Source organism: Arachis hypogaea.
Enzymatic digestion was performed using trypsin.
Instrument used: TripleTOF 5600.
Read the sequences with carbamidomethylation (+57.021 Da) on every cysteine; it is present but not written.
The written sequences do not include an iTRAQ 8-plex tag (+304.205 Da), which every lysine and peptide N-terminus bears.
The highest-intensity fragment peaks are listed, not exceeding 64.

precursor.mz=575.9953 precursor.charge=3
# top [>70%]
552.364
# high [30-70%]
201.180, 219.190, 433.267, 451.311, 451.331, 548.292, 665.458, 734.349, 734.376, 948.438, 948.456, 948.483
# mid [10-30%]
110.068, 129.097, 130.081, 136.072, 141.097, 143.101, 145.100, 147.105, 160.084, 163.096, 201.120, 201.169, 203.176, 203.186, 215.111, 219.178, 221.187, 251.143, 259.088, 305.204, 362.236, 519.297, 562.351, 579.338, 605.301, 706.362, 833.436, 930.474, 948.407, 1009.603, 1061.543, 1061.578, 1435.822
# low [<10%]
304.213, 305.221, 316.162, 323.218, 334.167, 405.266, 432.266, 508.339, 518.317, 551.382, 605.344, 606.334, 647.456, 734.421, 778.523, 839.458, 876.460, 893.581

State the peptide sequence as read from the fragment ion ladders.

Precursor m/z 575.9953 at 3+ works out to 1724.964 Da neutral mass.

y ions: C-terminus first, starting mass water plus a proton (19.018):
y1 451.311: +432.293 = K(+304.21)
y2 552.364: +101.053 = T
y3 665.458: +113.094 = L/I
y4 778.523: +113.065 = L/I
Spacing between the final y ion and MH+: 947.45 = a gap, left open

The b series goes from the N-terminus, and its starting value is a proton (1.007):
b1 433.267: +432.260 = Q with the terminal +304.21
b2 548.292: +115.025 = D
b4 734.349: +186.057 = a gap that fits A + D, or E + G (order open)
b5 833.436: +99.087 = V
b6 948.456: +115.020 = D
b7 1061.543: +113.087 = L/I
Delta (MH+ - H2O - last b): 646.42 = a gap, left open

Putting the steps together: QD<gap 186.057>VDLLTK. This is not a full sequence. Leu and Ile weigh the same, so both are written L.

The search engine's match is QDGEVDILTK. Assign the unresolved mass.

GE accounts for the 186.057 gap (calc. 186.064).
Peptide mass: 1724.977 Da (calculated).

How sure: 99%
Peak annotations: 405.266 -> a(1), 433.267 -> b(1), 451.311 -> y(1), 548.292 -> b(2), 552.364 -> y(2), 665.458 -> y(3), 706.362 -> a(4), 734.349 -> b(4), 778.523 -> y(4), 833.436 -> b(5), 948.456 -> b(6), 1061.543 -> b(7)